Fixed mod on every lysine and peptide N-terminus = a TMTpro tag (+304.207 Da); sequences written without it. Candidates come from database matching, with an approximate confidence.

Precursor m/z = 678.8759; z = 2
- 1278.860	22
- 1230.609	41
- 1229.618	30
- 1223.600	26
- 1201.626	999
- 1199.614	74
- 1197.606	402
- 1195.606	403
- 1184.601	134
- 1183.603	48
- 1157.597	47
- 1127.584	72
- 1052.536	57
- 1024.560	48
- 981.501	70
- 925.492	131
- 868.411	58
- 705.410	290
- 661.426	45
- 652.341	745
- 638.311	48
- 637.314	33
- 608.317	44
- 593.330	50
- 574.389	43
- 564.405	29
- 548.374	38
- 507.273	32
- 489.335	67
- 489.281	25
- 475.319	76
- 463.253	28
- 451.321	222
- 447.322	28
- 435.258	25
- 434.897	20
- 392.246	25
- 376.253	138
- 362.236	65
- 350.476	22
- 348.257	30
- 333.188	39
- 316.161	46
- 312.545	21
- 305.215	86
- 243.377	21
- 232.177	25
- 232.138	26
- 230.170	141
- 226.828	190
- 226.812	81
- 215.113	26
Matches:
- AITDYGVTGR 99%
Formula: C53[13C]7H98N14[15N]2O19
Precursor error: +0.2 ppm
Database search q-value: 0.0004
Residues whose order the peaks leave open: T3-D4, G9-R10
Interpreted peaks: y2-NH3 215.113, y2 232.138, intact tag 305.215, y3-NH3 316.161, y3 333.188, a1 348.257, b1 376.253, y5 489.281, b2 489.335, y6 652.341, b4 705.410, y8 868.411, b6 925.492, y9 981.501, b7 1024.560

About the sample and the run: The enzyme used for digestion was trypsin. Spectra from Orbitrap Fusion Lumos.